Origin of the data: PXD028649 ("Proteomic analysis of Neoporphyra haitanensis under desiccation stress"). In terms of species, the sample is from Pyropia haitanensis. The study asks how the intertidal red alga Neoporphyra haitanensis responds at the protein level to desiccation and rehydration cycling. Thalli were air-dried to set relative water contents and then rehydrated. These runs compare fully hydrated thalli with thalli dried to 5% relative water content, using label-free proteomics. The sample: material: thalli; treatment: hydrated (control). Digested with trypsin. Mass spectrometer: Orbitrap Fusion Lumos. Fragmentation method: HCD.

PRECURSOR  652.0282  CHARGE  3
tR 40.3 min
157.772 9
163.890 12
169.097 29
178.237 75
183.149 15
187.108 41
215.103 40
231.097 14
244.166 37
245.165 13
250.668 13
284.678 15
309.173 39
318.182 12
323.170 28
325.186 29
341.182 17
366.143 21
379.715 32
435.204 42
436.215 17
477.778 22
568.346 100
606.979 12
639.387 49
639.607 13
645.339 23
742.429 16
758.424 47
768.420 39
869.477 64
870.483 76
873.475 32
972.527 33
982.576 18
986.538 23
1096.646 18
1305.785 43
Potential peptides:
1) VDPAEHPILLTEAPLNPK 0.90
Mods: none | Chemical formula: C89H144N22O27 | Calculated monoisotopic mass: 1953.0571 Da | Matched intensity: 60% | Backbone bonds with an ion: 8 of 17 | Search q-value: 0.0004 | Source protein: Uncharacterized protein (I4F81_008167, A0ACC3C7A1) | Residues: 94-111 | Observed mass: 1953.063 Da | Order not shown by the fragments: V1-D2, P3-H6, P7-L9, P14-N16, P17-K18
Peaks accounted for: [(568.35, "y5+"), (870.48, "y16++"), (869.48, "y8+"), (639.39, "y6+"), (1305.79, "y12+"), (435.20, "internal PAEH"), (187.11, "a2+"), (215.10, "b2+"), (768.42, "y7+"), (244.17, "y2+"), (972.53, "b9+"), (169.10, "internal PA"), (325.19, "internal PLN"), (645.34, "internal PAEHPI"), (982.58, "y9+"), (341.18, "y3-NH3+"), (284.68, "y5++"), (231.10, "internal TE")]